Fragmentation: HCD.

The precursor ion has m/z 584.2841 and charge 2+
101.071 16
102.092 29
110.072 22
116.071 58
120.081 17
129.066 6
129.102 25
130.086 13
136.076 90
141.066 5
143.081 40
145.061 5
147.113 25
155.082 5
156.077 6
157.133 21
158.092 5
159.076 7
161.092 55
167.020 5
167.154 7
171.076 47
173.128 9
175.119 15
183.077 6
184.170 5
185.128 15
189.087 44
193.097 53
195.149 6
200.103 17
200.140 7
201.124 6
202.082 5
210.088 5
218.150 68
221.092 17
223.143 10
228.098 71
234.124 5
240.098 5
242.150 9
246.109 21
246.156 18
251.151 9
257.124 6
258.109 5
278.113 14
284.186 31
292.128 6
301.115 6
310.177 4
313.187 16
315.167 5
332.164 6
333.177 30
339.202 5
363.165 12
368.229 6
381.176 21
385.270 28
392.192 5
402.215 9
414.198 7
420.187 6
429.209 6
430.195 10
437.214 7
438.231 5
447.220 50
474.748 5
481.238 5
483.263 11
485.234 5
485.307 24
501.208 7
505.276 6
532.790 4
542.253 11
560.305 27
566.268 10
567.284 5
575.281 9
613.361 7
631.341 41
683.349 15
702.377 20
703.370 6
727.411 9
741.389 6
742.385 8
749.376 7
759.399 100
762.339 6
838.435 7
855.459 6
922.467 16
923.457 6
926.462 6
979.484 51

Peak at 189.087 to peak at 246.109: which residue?
A gap of 57.022 fits glycine (G), residue mass 57.021.

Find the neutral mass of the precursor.
Neutral mass: 1166.554 Da; formula: (m/z − 1.00728) × 2.

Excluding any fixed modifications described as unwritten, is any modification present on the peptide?
Yes, the peptide carries deamidation on N10.

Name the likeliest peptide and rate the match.
STGYGAAINN[Deamidated]AK - very high

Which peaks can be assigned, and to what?
y(1)	147.11
y(2)	218.15
y(3)	333.18
y(4)	447.22
y(5)	560.31
y(6)	631.34
y(7)	702.38
y(8)	759.40
y(9)	922.47
y(10)	979.48
b(2)	189.09
b(3)	246.11
y(1)-H2O	129.10
y(1)-NH3	130.09
y(2)-H2O	200.14
y(2)-NH3	201.12
y(3)-H2O	315.17
y(4)-H2O	429.21
y(4)-NH3	430.20
b(2)-H2O	171.08
b(3)-H2O	228.10
a(2)	161.09
precursor-H2O++	575.28
internal GA-CO	101.07
internal GA	129.07
internal TG-H2O	141.07
internal AA	143.08
internal AI-CO	157.13
internal TG	159.08
internal AI	185.13
internal GY-CO	193.10
internal GAA	200.10
internal GY	221.09
internal GYG	278.11
internal YGA	292.13
internal NN[Deamidated]A	301.12
internal GAAI	313.19
internal YGAA	363.17
internal AINN[Deamidated]	414.20
imm Y	136.08

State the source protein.
All-trans-retinol dehydrogenase [NAD(+)] ADH4 (ADH4, P08319), residues 183 to 194.

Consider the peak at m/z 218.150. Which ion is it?
Peak at m/z 218.150, assigned y(2): the last 2 residues (AK), charge 1+.

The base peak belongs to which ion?
m/z 759.399 represents y(8), namely the last 8 residues (GAAINNAK), charge 1+.

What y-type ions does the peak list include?
y1, y2, y3, y4, y5, y6, y7, y8, y9 and y10.